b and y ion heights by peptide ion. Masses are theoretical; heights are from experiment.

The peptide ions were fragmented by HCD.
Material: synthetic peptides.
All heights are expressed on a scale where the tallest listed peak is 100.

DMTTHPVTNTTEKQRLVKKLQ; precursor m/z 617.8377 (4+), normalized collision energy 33
147.076	67	y1
247.075	15	b2
260.160	11	y2
348.122	4	b3
388.255	9	y3
457.621	2	y11^3+
491.303	4	y12^3+
516.350	5	y4
563.000	4	y14^3+
570.882	7	y9^2+
586.229	4	b5
618.644	100	b16^3+
628.374	25	y16^3+
635.404	9	y10^2+
674.060	16	y17^3+
685.928	15	y11^2+
694.365	4	b18^3+
707.743	4	y18^3+
736.451	11	y12^2+
741.425	24	y19^3+
793.473	5	y13^2+
843.997	11	y14^2+
883.398	2	b8
893.531	4	y15^2+
942.057	33	y16^2+
997.441	2	b9

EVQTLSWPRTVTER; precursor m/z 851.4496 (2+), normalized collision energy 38
175.119	100	y1
229.118	13	b2
304.162	7	y2
357.177	27	b3
405.209	4	y3
429.743	9	y7^2+
458.225	19	b4
504.278	12	y4
522.783	12	y8^2+
566.299	8	y9^2+
571.309	5	b5
605.325	16	y5
622.841	10	y10^2+
673.365	5	y11^2+
737.394	14	y12^2+
786.928	24	y13^2+
858.479	8	y7
1044.558	5	y8
1097.574	6	b9
1131.591	7	y9
1198.621	4	b10
1527.780	16	b13

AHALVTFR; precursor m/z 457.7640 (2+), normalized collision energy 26
175.119	4	y1
209.103	67	b2
280.140	24	b3
322.187	2	y2
393.224	5	b4
422.245	42	y7^2+
423.235	6	y3
492.293	2	b5
522.303	13	y4
635.388	32	y5
706.425	100	y6

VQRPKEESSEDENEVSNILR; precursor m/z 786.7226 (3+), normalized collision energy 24
175.119	18	y1
228.134	8	b2
288.203	17	y2
384.235	30	b3
401.287	6	y3
434.238	9	b7^2+
472.762	2	y8^2+
477.754	9	b8^2+
515.330	17	y4
521.270	10	b9^2+
585.791	36	b10^2+
594.796	2	y10^2+
602.362	100	y5
609.383	5	b5
643.305	88	b11^2+
701.430	89	y6
702.834	2	y12^2+
707.826	57	b12^2+
738.426	7	b6
746.350	2	y13^2+
764.847	48	b13^2+
810.871	3	y14^2+
829.369	97	b14^2+
830.473	42	y7
867.468	6	b7
878.903	54	b15^2+
922.419	10	b16^2+
944.516	48	y8
954.500	5	b8
979.440	13	b17^2+
987.966	13	y17^2+
1035.982	12	b18^2+
1041.532	3	b9
1066.017	3	y18^2+
1073.559	28	y9
1092.524	13	b19^2+
1170.575	6	b10
1188.585	24	y10
1285.602	4	b11
1317.628	6	y11
1404.660	7	y12
1414.645	6	b12
1491.692	4	y13

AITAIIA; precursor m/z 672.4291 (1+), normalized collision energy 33
185.128	16	b2
203.139	7	y2
286.176	45	b3
357.213	100	b4
470.297	30	b5

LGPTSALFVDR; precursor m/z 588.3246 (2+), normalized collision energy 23
171.113	3	b2
175.119	2	y1
290.146	3	y2
369.213	3	b4
389.214	4	y3
456.245	3	b5
503.272	100	y9^2+
527.282	5	b6
531.783	18	y10^2+
536.283	12	y4
640.366	4	b7
649.367	12	y5
720.404	11	y6
787.435	1	b8
807.436	13	y7
886.503	1	b9
908.484	5	y8
1005.536	3	y9
1062.558	5	y10

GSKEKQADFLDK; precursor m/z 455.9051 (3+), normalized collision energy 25
145.061	34	b2
147.113	99	y1
261.650	6	y4^2+
262.140	55	y2
265.650	8	b5^2+
273.156	15	b3
319.163	4	y5^2+
329.680	61	b6^2+
354.682	5	y6^2+
365.198	42	b7^2+
375.224	41	y3
402.198	24	b4
418.711	20	y7^2+
422.712	81	b8^2+
482.759	31	y8^2+
496.246	31	b9^2+
522.292	76	y4
530.293	53	b5
547.280	54	y9^2+
552.788	20	b10^2+
610.301	100	b11^2+
611.327	75	y10^2+
637.319	60	y5
654.843	6	y11^2+
658.352	6	b6
708.356	76	y6
729.389	6	b7
836.415	10	y7
844.416	7	b8
964.510	1	y8
991.484	5	b9
1093.552	1	y9

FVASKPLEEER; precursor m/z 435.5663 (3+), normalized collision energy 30
175.119	7	y1
247.144	6	b2
304.162	8	y2
386.695	13	y6^2+
433.204	4	y3
450.743	10	y7^2+
494.259	4	y8^2+
529.777	18	y9^2+
562.247	7	y4
579.312	6	y10^2+
675.331	8	y5
772.384	100	y6
900.479	2	y7
987.511	3	y8

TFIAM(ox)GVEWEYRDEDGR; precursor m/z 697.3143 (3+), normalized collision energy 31
175.119	15	y1
232.140	65	y2
249.123	85	b2
347.167	4	y3
362.207	16	b3
433.245	3	b4
455.704	8	y7^2+
476.210	12	y4
580.280	3	b5
613.265	18	y9^2+
677.787	19	y10^2+
727.321	4	y11^2+
755.831	74	y12^2+
829.349	36	y13^2+
864.868	100	y14^2+
921.410	70	y15^2+
994.944	3	y16^2+

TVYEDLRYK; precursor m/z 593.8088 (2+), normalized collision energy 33
147.113	3	y1
201.123	31	b2
310.176	3	y2
364.187	2	b3
412.219	2	y6^2+
466.277	5	y3
493.751	30	y7^2+
543.285	4	y8^2+
579.361	52	y4
694.388	29	y5
823.431	33	y6
877.441	2	b7
986.494	100	y7
1085.563	2	y8